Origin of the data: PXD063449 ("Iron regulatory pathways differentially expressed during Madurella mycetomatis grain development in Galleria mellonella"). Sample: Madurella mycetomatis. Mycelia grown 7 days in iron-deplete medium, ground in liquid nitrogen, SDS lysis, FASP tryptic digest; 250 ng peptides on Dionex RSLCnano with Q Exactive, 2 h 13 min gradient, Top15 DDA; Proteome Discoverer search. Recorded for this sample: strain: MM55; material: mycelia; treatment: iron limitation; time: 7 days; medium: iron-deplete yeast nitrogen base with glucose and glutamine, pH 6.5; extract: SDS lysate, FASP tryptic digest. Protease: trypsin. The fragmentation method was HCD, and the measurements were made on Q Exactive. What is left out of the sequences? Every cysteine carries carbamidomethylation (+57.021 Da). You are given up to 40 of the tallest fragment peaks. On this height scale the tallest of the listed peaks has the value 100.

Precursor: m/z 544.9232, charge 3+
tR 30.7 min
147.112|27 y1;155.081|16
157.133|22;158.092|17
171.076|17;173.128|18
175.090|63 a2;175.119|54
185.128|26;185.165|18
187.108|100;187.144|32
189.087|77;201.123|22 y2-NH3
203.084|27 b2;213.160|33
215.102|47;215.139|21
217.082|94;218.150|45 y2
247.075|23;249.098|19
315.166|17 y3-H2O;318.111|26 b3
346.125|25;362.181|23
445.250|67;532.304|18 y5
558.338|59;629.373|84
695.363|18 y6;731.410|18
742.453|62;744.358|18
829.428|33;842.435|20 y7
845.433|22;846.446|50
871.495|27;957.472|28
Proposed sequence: AMDVASSEFYKADAK
Confidence: very high
Chemical formula: C71H109N17O25S | Calculated monoisotopic mass: 1631.7501 Da | Precursor mass error: -1.4 ppm | Intensity explained: 20% | Cleavages seen: 7 of 14 | From protein: Enolase (MMYC01_204193, A0A175W3F4) | Residues: 244-258 | Measured neutral mass: 1631.748 Da | Peptide ends: one end was not made by the enzyme | Residues whose order the peaks leave open: A1-M2, V4-E8, K11-D13